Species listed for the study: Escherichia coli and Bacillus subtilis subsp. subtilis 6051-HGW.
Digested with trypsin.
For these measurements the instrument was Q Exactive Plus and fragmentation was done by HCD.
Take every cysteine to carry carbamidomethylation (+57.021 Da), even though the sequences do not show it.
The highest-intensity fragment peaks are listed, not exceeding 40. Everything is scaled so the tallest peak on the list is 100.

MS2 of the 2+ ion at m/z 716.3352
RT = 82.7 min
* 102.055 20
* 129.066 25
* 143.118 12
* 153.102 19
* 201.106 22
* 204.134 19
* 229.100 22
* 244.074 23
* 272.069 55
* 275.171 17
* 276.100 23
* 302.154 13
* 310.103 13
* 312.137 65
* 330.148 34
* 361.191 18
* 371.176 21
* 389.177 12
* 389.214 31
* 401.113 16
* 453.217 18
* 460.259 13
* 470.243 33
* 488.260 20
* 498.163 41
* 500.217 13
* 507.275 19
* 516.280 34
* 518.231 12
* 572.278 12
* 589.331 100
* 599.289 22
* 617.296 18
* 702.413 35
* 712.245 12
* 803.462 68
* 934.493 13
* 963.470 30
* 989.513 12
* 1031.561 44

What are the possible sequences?
1. [Gln->pyro-Glu]-QCEPMTITVNAGK (99%)

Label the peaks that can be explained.
589.331 → y6
803.462 → y8
312.137 → internal PMT-H2O
272.069 → b2
1031.561 → y10
498.163 → b4
702.413 → y7
516.280 → y10²⁺
330.148 → internal PMT
389.214 → y4
129.066 → internal AG
244.074 → a2
229.100 → internal PM
201.106 → internal PM-CO
102.055 → immonium E
204.134 → y2
507.275 → y10-H2O²⁺
275.171 → y3
401.113 → b3
712.245 → b6-H2O